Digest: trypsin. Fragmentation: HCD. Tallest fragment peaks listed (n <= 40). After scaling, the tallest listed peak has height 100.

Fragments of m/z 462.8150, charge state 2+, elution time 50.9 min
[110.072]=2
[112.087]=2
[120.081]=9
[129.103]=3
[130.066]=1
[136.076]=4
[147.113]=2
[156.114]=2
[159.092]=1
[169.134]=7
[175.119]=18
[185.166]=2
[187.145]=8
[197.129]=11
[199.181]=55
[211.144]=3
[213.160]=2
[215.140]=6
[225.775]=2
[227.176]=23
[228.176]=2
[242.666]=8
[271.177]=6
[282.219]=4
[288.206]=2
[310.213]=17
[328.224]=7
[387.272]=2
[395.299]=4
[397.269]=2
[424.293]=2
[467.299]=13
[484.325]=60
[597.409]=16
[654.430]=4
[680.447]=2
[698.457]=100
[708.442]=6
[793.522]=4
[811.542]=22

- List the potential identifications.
  ILTLPVLR
Certainty: very high, 99%

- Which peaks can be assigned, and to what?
  112.09 -> imm. R-NH3 | 169.13 -> internal PV-CO | 175.12 -> y1 | 185.17 -> internal VL-CO | 187.15 -> internal LT-CO | 197.13 -> internal PV | 199.18 -> a2 | 211.14 -> internal LP | 213.16 -> internal VL | 215.14 -> internal LT | 227.18 -> b2 | 242.67 -> y4²⁺ | 271.18 -> y2-NH3 | 288.21 -> y2 | 310.21 -> b3-H2O | 328.22 -> b3 | 387.27 -> y3 | 397.27 -> y7-H2O²⁺ | 467.30 -> y4-NH3 | 484.33 -> y4 | 597.41 -> y5 | 680.45 -> y6-H2O | 698.46 -> y6 | 811.54 -> y7

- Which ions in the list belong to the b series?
  b2 and b3.

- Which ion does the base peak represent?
  m/z 698.457 = y6; the last 6 residues (TLPVLR), charge 1+.